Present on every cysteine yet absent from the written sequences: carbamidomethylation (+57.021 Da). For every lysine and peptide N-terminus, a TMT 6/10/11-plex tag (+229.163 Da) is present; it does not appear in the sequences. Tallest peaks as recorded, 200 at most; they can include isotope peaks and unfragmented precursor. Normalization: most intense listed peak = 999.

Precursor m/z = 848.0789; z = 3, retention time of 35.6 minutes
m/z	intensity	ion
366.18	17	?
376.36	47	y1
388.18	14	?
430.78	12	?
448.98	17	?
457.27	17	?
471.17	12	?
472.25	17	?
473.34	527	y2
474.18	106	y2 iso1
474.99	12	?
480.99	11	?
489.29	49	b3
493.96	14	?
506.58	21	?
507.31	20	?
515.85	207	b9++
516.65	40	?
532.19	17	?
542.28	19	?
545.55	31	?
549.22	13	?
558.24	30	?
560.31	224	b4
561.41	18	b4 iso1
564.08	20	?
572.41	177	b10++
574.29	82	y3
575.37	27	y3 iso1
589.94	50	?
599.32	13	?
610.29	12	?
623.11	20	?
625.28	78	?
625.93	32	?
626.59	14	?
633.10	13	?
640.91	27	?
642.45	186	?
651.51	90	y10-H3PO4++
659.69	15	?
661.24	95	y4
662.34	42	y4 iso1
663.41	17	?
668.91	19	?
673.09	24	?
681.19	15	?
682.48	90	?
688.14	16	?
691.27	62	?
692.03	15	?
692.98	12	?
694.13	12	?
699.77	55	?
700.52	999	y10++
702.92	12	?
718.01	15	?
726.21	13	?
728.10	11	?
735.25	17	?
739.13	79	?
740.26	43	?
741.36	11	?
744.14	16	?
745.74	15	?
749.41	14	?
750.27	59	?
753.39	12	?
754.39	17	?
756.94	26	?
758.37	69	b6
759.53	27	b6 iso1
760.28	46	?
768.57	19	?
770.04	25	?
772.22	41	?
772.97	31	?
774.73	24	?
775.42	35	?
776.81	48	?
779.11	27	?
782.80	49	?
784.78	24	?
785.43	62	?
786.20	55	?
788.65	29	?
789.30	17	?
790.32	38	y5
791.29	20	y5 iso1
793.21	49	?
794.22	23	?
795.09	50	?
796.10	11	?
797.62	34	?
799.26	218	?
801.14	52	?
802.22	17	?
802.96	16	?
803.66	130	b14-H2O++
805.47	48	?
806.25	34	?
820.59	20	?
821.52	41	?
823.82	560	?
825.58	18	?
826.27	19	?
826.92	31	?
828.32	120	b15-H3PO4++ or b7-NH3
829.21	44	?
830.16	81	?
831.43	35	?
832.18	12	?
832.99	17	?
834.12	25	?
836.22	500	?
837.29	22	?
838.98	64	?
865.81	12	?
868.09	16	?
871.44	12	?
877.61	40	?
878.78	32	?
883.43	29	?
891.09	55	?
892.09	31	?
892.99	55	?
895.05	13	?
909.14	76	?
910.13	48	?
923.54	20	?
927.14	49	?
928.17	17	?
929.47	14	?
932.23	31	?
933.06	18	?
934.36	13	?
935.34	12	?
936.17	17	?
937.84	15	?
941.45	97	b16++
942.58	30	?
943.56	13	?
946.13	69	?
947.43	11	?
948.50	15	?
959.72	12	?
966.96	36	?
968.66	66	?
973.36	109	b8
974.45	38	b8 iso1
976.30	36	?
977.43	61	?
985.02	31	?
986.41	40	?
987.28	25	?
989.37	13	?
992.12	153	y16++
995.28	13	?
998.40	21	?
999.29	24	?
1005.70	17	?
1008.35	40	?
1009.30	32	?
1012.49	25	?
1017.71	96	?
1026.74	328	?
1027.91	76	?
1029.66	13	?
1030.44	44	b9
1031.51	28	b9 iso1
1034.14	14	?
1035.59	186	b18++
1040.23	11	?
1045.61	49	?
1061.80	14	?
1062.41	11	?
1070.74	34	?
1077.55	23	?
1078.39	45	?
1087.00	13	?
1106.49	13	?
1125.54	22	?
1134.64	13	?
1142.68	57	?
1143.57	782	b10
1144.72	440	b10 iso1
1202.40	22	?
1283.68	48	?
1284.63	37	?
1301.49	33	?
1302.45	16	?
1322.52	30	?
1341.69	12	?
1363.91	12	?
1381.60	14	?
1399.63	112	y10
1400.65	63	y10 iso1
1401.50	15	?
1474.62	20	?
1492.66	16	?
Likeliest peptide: SATAPTSQGIPTS(+79.97)DEESTPK
Confidence: 60%
Not ruled out: SATAPTSQGIPT(+79.97)SDEESTPK, probability 40%
Same sequence; the site is what is uncertain.
Organism: Homo sapiens
Measured neutral mass: 2541.215 Da

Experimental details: Source organism: Homo sapiens. Recorded for this sample: strain: HEK293T; material: cells; extract: phosphopeptide enrichment (Fe-NTA); fraction: 4. Cleavage enzyme: trypsin. Fragmentation by CID; spectra measured on Orbitrap Fusion Lumos. Low-resolution MS/MS; allow 0.5 m/z on fragment masses.